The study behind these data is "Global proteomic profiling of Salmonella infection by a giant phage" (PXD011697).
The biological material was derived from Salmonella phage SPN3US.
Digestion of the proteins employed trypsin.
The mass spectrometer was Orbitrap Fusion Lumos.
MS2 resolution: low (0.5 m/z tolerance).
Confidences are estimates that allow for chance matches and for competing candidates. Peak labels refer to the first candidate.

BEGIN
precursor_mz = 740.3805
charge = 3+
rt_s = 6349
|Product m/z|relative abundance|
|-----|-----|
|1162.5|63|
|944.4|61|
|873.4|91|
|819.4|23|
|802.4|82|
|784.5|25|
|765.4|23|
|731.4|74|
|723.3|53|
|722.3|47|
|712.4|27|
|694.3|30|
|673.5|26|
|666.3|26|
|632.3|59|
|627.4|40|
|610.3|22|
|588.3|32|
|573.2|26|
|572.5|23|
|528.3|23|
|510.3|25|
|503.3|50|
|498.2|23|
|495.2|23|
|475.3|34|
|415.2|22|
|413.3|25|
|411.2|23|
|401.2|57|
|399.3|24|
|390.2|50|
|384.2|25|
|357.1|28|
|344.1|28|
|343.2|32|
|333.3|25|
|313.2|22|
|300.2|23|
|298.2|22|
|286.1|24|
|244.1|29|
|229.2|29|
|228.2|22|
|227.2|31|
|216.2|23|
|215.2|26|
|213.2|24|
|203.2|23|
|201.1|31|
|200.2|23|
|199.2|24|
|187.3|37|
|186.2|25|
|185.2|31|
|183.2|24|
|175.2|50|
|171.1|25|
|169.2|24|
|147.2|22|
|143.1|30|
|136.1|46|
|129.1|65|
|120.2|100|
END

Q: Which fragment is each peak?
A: immonium F 120.2 | y9 873.4 | y8 802.4 | y7 731.4 | y1-H2O 129.1 | b12 1162.5 | y10 944.4 | y6 632.3 | y4 390.2 | y5 or b5 503.3 | a2 143.1 | y8-H2O 784.5 | b2 171.1 | y3 333.3 | b9 819.4 | b3-H2O 300.2 | y16++ 765.4 | b4-NH3 415.2 | y1 147.2

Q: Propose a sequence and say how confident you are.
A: IGFNASTGALDDLAAAVELGGEK
P(correct): 99%

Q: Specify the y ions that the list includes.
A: y1, y3, y4, y6, y7, y8, y9, y10 and y16.